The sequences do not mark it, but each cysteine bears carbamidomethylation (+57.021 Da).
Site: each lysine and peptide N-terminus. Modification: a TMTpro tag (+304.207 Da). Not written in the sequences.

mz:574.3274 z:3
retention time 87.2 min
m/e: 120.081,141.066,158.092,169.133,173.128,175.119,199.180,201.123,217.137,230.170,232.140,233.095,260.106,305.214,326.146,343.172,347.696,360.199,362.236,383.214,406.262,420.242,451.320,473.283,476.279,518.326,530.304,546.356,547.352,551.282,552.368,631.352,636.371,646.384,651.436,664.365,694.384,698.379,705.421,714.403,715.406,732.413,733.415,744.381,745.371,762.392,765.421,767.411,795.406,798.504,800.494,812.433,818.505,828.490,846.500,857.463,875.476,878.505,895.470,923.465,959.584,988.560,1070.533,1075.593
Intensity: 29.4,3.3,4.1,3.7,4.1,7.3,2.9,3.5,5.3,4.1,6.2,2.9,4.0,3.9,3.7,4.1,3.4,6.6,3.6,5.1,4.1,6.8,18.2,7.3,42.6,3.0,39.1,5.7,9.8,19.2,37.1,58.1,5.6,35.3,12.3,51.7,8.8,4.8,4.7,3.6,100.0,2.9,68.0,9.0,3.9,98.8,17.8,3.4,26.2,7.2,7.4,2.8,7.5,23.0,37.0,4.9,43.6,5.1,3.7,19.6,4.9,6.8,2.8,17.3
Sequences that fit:
1. GNVASLIMTGLQGR (0.99)
Intensity explained: 66%
Cleavages seen: 12 of 13
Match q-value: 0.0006
Source protein: Plexin-A2 (Plxna2, D3ZWP6)
Residues: 1384-1397
Organism: Rattus norvegicus
Residues the ladder does not order: V3-A4
Labelled peaks: 158.09 -> y1-NH3, 173.13 -> internal SL-CO, 175.12 -> y1, 201.12 -> internal SL, 232.14 -> y2, 233.10 -> internal MT, 305.21 -> cleaved tag, 343.17 -> y3-NH3, 360.20 -> y3, 362.24 -> b1, 473.28 -> y4, 476.28 -> b2, 530.30 -> y5, 547.35 -> a3, 631.35 -> y6, 646.38 -> b4, 705.42 -> a5, 715.41 -> b5-H2O, 733.42 -> b5, 744.38 -> y7-H2O, 745.37 -> y7-NH3, 762.39 -> y7, 818.51 -> a6, 828.49 -> b6-H2O, 846.50 -> b6, 857.46 -> y8-H2O, 875.48 -> y8, 959.58 -> b7, 988.56 -> y9, 1075.59 -> y10

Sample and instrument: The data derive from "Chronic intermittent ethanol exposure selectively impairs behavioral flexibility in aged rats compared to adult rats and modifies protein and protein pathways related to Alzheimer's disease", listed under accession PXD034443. The biological source of the sample is Rattus norvegicus. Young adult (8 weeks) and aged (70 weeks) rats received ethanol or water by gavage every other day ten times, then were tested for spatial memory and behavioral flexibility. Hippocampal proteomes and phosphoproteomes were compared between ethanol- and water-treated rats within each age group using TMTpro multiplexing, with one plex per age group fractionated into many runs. Conditions of this sample: material: hippocampus; time: young adult (8 weeks old at start); tmt mix: ethanol gavage and water gavage rats; fraction: 22. Digestion: trypsin. Measured on Q Exactive HF.